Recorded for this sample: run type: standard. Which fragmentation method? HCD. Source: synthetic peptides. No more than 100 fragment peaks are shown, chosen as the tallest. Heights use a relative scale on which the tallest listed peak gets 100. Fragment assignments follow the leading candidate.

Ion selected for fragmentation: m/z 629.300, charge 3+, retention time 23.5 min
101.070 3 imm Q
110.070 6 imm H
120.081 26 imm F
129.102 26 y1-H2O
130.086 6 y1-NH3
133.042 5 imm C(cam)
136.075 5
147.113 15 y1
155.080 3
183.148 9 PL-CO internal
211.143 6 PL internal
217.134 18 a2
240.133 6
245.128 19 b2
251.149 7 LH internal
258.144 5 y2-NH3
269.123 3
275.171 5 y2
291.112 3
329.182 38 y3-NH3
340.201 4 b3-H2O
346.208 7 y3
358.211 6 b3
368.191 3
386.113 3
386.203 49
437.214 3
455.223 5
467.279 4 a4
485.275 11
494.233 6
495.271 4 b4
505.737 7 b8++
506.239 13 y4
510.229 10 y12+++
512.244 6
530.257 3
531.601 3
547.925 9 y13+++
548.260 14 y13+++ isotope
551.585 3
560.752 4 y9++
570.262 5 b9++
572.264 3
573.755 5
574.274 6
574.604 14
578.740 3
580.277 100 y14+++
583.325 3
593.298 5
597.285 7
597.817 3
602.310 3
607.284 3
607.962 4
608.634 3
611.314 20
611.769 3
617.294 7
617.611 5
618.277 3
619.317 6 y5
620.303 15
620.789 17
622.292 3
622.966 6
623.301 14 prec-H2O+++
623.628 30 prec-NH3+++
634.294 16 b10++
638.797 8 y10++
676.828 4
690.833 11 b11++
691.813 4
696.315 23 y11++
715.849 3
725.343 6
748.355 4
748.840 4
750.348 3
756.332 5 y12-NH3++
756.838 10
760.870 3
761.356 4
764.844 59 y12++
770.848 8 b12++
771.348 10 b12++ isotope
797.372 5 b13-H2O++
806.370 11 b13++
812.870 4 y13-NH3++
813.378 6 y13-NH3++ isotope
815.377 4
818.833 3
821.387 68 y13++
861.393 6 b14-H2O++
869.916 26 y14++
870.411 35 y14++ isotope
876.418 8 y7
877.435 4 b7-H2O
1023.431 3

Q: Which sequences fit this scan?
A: FPLHDREDEQLC[Carbamidomethyl]AQK, 99%